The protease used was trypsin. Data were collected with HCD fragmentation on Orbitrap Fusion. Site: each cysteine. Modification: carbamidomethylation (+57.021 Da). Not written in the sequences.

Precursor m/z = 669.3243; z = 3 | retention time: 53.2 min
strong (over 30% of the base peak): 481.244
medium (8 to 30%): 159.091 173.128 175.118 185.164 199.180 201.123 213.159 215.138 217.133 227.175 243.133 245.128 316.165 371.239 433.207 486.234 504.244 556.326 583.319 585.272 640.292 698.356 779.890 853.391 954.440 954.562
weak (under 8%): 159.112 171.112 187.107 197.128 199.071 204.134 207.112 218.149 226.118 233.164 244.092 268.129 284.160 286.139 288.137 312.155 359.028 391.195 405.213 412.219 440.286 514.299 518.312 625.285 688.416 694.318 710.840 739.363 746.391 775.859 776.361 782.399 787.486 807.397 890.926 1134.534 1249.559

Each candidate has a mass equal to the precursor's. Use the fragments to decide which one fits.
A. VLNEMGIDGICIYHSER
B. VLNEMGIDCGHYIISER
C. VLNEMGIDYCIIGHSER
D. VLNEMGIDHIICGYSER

Candidate C: VLNEMGIDYCIIGHSER.

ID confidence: fairly confident
Annotation:
175.118,y1
185.164,a2
213.159,b2
391.195,y3
486.234,y8^2
585.272,y5
625.285,y10^2
698.356,y6
775.859,y13^2
776.361,y13^2+i
954.440,y8-17
1134.534,y9
1249.559,y10